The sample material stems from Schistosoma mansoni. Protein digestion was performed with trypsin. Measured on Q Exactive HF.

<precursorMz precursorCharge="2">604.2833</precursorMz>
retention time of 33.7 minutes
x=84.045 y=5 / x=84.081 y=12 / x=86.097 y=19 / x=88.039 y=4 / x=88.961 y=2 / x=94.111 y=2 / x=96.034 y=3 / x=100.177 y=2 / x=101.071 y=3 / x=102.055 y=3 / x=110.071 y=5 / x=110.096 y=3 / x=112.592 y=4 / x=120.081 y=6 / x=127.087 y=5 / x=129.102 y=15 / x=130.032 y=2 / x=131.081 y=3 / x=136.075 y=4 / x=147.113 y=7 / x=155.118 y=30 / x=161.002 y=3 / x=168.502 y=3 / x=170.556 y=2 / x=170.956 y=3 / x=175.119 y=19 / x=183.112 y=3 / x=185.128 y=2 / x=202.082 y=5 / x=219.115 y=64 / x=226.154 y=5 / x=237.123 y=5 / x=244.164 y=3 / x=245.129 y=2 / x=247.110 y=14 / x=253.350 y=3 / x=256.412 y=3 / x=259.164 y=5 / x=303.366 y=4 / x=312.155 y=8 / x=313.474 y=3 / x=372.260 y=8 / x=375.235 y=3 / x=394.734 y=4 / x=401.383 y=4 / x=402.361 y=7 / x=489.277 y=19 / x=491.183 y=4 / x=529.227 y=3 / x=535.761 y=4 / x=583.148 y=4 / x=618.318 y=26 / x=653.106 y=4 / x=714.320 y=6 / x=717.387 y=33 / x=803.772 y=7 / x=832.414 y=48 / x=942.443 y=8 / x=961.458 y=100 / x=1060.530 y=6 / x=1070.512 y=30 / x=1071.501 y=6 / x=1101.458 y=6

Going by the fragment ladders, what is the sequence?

The precursor at m/z 604.2833 with charge 2+ has a neutral mass of 1206.552 Da.

Reading from the C-terminal end, the y series starts at water plus a proton (19.018):
y1 175.119: +156.101 = R
y3 375.235: +200.116 = a gap that fits L/I + S, or T + V (order open)
y4 489.277: +114.042 = N
y5 618.318: +129.041 = E
y6 717.387: +99.069 = V
y7 832.414: +115.027 = D
y8 961.458: +129.044 = E
y9 1060.530: +99.072 = V
Final y -> MH+: 147.03 = M(+15.99)

b-ion ladder, read starting at the N-terminus, from a single proton (1.007):
b2 247.110: +246.103 = a gap that fits M(+15.99) + V (order open)
b4 491.183: +244.073 = a gap that fits D + E, or M(+15.99) + P (order open)

Sequence with mass gaps: M(ox)VEDVEN<200.116>R.

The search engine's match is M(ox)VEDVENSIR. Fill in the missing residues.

The gap of 200.116 is SI, calculated 200.116.
Peptide mass: 1206.555 Da (calculated).

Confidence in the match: very strong
Matched peaks:
84.045  E-H2O immonium
86.097  L/I immonium
88.039  D immonium
102.055  E immonium
175.119  y1
183.112  b2-CH4SO
202.082  int. NS
219.115  a2
247.110  b2
312.155  b3-CH4SO
375.235  y3
489.277  y4
491.183  b4
618.318  y5
717.387  y6
832.414  y7
961.458  y8
1060.530  y9